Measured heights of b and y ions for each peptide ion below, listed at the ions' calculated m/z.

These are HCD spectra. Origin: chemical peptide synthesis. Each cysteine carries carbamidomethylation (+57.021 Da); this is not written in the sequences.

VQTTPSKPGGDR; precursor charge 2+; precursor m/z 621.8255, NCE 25
BEGIN PEAKS
175.1190, 165 = y1
228.1343, 549 = b2
329.1819, 142 = b3
404.1888, 19 = y4
407.2143, 89 = y8^2
430.2296, 143 = b4
457.7382, 141 = y9^2
501.2416, 352 = y5
508.2620, 476 = y10^2
572.2913, 228 = y11^2
614.3144, 19 = b6
629.3365, 22 = y6
716.3686, 34 = y7
742.4094, 64 = b7
813.4213, 999 = y8
914.4690, 189 = y9
1015.5167, 609 = y10
1068.5320, 136 = b11
END PEAKS

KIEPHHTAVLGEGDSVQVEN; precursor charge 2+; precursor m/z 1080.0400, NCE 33
BEGIN PEAKS
133.0608, 181 = y1
262.1034, 169 = y2
361.1718, 196 = y3
371.2289, 501 = b3
489.2303, 211 = y4
605.3406, 389 = b5
656.8541, 232 = b12^2
685.3647, 272 = b13^2
742.3995, 615 = b6
742.8782, 560 = b14^2
786.3943, 999 = b15^2
835.9285, 601 = b16^2
843.4471, 272 = b7
899.9578, 995 = b17^2
914.4843, 440 = b8
949.4919, 214 = b18^2
1013.5527, 932 = b9
1126.6367, 825 = b10
END PEAKS

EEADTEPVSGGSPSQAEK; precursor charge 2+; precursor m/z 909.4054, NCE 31
BEGIN PEAKS
147.1128, 25 = y1
259.0925, 152 = b2
276.1554, 31 = y2
330.1296, 63 = b3
347.1925, 60 = y3
445.1565, 63 = b4
475.2511, 27 = y4
546.2042, 69 = b5
562.2831, 14 = y5
572.2856, 112 = y12^2
659.3359, 269 = y6
675.2468, 85 = b6
746.3679, 60 = y7
803.3893, 78 = y8
860.4108, 214 = y9
871.3680, 13 = b8
947.4429, 386 = y10
1046.5112, 62 = y11
1143.5641, 999 = y12
1272.6067, 78 = y13
1373.6543, 47 = y14
1488.6813, 28 = y15
END PEAKS

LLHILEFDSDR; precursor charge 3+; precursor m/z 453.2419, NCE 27
BEGIN PEAKS
175.1190, 165 = y1
189.0926, 17 = y3^2
227.1754, 27 = b2
239.1628, 6 = b4^2
246.6061, 33 = y4^2
290.1459, 80 = y2
295.7049, 22 = b5^2
320.1403, 127 = y5^2
360.2262, 68 = b6^2
364.2343, 444 = b3
377.1779, 665 = y3
433.7604, 11 = b7^2
477.3184, 326 = b4
491.2738, 5 = b8^2
492.2049, 999 = y4
566.2751, 38 = y9^2
590.4025, 222 = b5
622.8171, 28 = y10^2
639.2733, 497 = y5
719.4450, 357 = b6
768.3159, 94 = y6
866.5134, 22 = b7
881.4000, 29 = y7
981.5404, 4 = b8
994.4840, 18 = y8
END PEAKS

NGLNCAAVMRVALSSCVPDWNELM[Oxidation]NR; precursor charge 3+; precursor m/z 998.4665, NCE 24
BEGIN PEAKS
172.0717, 78 = b2
175.1190, 22 = y1
285.1557, 172 = b3
399.1987, 56 = b4
436.1973, 39 = y3
544.2604, 21 = b10^2
549.2814, 42 = y4
559.2293, 59 = b5
593.7946, 27 = b11^2
595.7666, 443 = y9^2
629.3132, 120 = b12^2
645.3008, 73 = y10^2
678.3239, 43 = y5
685.8552, 77 = b13^2
701.3035, 22 = b7
729.3712, 60 = b14^2
772.8872, 44 = b15^2
792.3669, 118 = y6
852.9026, 58 = b16^2
902.4368, 73 = b17^2
978.4462, 113 = y7
1093.4731, 79 = y8
1097.5138, 49 = y18^2
1147.0480, 42 = y19^2
1182.5665, 42 = y20^2
1186.5819, 53 = b11
1190.5259, 999 = y9
1218.0851, 35 = y21^2
1257.6190, 59 = b12
1289.5942, 86 = y10
1298.1003, 34 = y22^2
1355.1218, 62 = y23^2
1370.7031, 63 = b13
1449.6250, 34 = y11
1457.7351, 27 = b14
1536.6570, 29 = y12
1544.7672, 19 = b15
1803.8662, 68 = b17
END PEAKS

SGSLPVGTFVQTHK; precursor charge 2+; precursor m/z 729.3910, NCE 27
BEGIN PEAKS
145.0608, 14 = b2
147.1128, 37 = y1
232.0928, 304 = b3
284.1717, 29 = y2
345.1768, 97 = b4
385.2194, 35 = y3
442.2296, 33 = b5
459.2456, 18 = y8^2
508.7798, 13 = y9^2
513.2780, 52 = y4
557.3062, 999 = y10^2
598.3195, 12 = b7
612.3464, 39 = y5
613.8482, 109 = y11^2
657.3643, 19 = y12^2
685.8750, 9 = y13^2
699.3672, 10 = b8
759.4148, 63 = y6
846.4356, 8 = b9
860.4625, 55 = y7
917.4839, 264 = y8
945.5040, 8 = b10
1016.5524, 70 = y9
1113.6051, 799 = y10
1174.6102, 5 = b12
1311.6692, 11 = b13
END PEAKS

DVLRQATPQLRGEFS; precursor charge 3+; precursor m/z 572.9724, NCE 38
BEGIN PEAKS
106.0499, 369 = y1
215.1026, 296 = b2
253.1183, 171 = y2
306.6768, 53 = b5^2
342.1954, 46 = b6^2
392.7192, 72 = b7^2
467.2431, 190 = y8^2
484.2878, 222 = b4
595.2834, 138 = y5
612.3464, 296 = b5
639.8675, 98 = b11^2
668.3782, 57 = b12^2
683.3835, 454 = b6
695.3653, 48 = y12^2
708.3675, 369 = y6
732.8995, 574 = b13^2
751.9073, 281 = y13^2
784.4312, 409 = b7
806.4337, 37 = b14^2
836.4261, 286 = y7
933.4789, 999 = y8
1009.5425, 31 = b9
1034.5265, 26 = y9
END PEAKS

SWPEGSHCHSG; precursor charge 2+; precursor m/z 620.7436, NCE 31
BEGIN PEAKS
163.0713, 11 = y2
274.1186, 230 = b2
300.1302, 10 = y3
371.1403, 14 = y7^2
435.6616, 22 = y8^2
460.1609, 38 = y4
484.1880, 999 = y9^2
577.2276, 27 = y10^2
597.2198, 25 = y5
684.2518, 11 = y6
741.2733, 136 = y7
870.3159, 72 = y8
967.3687, 530 = y9
END PEAKS

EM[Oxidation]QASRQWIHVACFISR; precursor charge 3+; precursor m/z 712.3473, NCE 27
BEGIN PEAKS
175.1190, 163 = y1
277.0853, 77 = b2
495.2529, 492 = y8^2
517.2296, 94 = b8^2
522.3035, 65 = y4
551.7949, 45 = y9^2
573.7717, 75 = b9^2
642.3011, 551 = b10^2
682.3341, 336 = y5
691.8353, 208 = b11^2
727.3539, 150 = b12^2
753.3712, 999 = y6
786.9144, 66 = y12^2
830.4305, 78 = y13^2
847.3727, 59 = b7
852.4396, 785 = y7
865.9490, 127 = y14^2
929.9783, 226 = y15^2
989.4985, 469 = y8
1033.4520, 78 = b8
1146.5360, 271 = b9
END PEAKS